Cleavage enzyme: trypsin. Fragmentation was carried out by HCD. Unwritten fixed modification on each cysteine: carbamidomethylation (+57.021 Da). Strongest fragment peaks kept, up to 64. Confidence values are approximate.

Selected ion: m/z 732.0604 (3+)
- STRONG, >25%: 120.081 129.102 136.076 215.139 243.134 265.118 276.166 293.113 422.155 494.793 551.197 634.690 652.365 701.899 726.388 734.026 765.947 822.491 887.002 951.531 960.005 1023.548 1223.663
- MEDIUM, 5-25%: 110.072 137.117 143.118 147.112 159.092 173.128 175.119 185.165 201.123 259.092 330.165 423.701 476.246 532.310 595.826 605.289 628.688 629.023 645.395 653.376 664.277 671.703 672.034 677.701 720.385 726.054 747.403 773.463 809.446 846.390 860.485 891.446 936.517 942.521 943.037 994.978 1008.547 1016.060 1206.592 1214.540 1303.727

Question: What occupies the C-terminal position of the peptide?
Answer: R, that is, arginine.

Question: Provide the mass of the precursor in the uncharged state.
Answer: That works out to 2193.159 Da: (m/z − 1.00728) × 3.

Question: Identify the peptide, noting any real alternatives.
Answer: YEEEIKLLSDKLKEAETR
Certainty: high, 99%
Lower-ranked matches: n/a

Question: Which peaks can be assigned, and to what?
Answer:
imm. Y: 136.076
int LS-CO: 173.128
y1: 175.119
int LS: 201.123
int EI-CO: 215.139
int EI: 243.134
int EE: 259.092
a2: 265.118
y2: 276.166
b2: 293.113
b3: 422.155
y4: 476.246
b4: 551.197
y5: 605.289
y16 3+: 634.690
b5: 664.277
y17 3+: 677.701
y12 2+: 701.899
p-H2O 3+: 726.054
p-NH3 3+: 726.388
y13 2+: 765.947
y14 2+: 822.491
y15 2+: 887.002
y16-H2O 2+: 942.521
y16 2+: 951.531
b16 2+: 960.005
y17 2+: 1016.060